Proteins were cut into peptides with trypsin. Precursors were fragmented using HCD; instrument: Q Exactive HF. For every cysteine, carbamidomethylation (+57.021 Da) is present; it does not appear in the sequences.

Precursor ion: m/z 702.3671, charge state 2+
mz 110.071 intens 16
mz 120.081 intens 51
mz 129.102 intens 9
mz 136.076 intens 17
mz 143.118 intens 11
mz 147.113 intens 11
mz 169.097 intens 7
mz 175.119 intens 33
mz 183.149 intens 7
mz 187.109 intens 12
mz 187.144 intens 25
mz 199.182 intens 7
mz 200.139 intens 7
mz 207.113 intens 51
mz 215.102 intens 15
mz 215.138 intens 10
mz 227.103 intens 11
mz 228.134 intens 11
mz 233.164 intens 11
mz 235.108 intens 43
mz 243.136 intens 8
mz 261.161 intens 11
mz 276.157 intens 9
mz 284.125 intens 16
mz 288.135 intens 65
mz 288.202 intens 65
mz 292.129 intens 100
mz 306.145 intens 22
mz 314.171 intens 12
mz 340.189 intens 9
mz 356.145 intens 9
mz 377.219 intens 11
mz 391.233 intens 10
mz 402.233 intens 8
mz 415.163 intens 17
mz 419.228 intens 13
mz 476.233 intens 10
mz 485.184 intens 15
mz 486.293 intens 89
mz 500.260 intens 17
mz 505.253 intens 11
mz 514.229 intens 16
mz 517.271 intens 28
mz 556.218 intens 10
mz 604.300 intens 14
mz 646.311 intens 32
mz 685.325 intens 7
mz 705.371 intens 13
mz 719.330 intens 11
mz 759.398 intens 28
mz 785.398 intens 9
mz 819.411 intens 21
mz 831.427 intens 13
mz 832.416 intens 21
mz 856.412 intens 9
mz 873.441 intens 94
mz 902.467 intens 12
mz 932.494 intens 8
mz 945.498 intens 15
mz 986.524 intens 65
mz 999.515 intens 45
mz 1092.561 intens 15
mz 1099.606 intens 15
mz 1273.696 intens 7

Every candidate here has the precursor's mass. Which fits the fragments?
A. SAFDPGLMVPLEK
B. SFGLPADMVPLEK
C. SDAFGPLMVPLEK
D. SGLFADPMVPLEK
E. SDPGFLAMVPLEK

Option B, SFGLPADMVPLEK. Looking at matched b and y ions, we get 4 for A, 9 for B, 3 for C, 5 for D and 3 for E.

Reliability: 99%
Fragment matches:
ion	m/z
y1	147.113
y2	276.157
y4	486.293
y7	831.427
y8	902.467
y9	999.515
y9++	500.260
b2	235.108
b3	292.129
y1-H2O	129.102
a2	207.113
internal PAD	284.125
internal PLE	340.189
internal PADM	415.163
immonium F	120.081